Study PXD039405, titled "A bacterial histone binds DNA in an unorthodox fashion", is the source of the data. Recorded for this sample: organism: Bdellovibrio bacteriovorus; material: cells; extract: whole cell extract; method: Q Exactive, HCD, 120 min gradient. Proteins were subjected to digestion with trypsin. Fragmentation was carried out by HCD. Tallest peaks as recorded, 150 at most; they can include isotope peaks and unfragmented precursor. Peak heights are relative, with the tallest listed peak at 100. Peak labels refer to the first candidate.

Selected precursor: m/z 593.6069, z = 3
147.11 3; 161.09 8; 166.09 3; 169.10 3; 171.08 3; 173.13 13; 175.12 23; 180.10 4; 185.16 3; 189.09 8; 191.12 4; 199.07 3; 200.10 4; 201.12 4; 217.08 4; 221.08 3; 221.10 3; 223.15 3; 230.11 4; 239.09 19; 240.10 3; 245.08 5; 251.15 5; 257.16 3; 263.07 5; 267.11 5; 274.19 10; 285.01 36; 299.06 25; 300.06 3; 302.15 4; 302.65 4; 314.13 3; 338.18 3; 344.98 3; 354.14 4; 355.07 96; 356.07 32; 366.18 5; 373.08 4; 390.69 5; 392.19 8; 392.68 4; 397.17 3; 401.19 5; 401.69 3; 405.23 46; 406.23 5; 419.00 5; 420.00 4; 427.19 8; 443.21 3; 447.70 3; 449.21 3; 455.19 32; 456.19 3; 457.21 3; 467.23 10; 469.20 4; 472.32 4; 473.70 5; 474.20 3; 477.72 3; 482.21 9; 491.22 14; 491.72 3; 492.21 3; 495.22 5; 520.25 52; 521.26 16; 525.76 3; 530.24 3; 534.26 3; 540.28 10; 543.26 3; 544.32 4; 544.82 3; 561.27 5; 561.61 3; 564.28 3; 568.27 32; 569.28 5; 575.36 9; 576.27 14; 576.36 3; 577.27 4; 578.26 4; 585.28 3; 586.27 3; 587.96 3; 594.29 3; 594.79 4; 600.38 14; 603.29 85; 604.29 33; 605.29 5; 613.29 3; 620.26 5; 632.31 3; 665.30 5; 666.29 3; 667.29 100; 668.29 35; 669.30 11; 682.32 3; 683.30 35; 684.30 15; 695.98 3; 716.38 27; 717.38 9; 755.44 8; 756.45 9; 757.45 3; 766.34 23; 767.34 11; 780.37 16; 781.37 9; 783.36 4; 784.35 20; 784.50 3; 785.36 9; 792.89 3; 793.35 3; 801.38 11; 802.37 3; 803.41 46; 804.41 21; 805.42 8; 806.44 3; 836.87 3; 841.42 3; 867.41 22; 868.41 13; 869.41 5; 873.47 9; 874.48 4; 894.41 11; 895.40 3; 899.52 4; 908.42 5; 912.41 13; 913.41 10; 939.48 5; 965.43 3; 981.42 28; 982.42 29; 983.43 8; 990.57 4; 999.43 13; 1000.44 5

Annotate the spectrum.
y1 +R at 175.12, y2 +V at 274.19, y3 +M at 405.23, y4 +D at 520.25, y5 +M[+15.9949] at 667.29, y6 +I at 780.37, y6^2 at 390.69, y7 +S at 867.41, b2 +TS at 189.09, b4 +EH at 455.19, b5 +I at 568.27, b6 +D at 683.30, b7 +T at 784.35, b8 +Q at 912.41, b9 +S at 999.43, y2-17 at 257.16, y5-64 at 603.29, y6-64 at 716.38, y7-64 at 803.41, b2-18 at 171.08, b6-18 at 665.30, b7-18 at 766.34, b8-18^2 at 447.70, b9-18 at 981.42, b9-18^2 at 491.22, a2 at 161.09, a4 at 427.19, a5 at 540.28, internal-SI-28 at 173.13, internal-SE-18 at 199.07, internal-SI at 201.12, internal-SE at 217.08, internal-HI-28 at 223.15, internal-TQ at 230.11, internal-HI at 251.15, internal-M[+15.9949]D at 263.07, internal-EH at 267.11, internal-SEH at 354.14, internal-HID at 366.18, internal-SEHI at 467.23, internal-EHID at 495.22, y3+i at 406.23, b4+i at 456.19, b9-18^2+i at 491.72, y4+i at 521.26, b5+i at 569.28, y5-64+i at 604.29, y5+i at 668.29, y5+2i at 669.30, b6+i at 684.30, y6-64+i at 717.38, b7-18+i at 767.34, y6+i at 781.37, b7+i at 785.36, y7-64+i at 804.41, b8+i at 913.41, b9-18+i at 982.42, b9-18+2i at 983.43, b9+i at 1000.44

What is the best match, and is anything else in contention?
TSEHIDTQSIM[+15.9949]DMVR
Confidence in the match: 99%

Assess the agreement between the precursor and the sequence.
m/z calculated: 593.6064. Resulting error: +0.8 ppm.

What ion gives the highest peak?
Identity of m/z 667.29: y5 - the last 5 residues (MDMVR), charge 1+.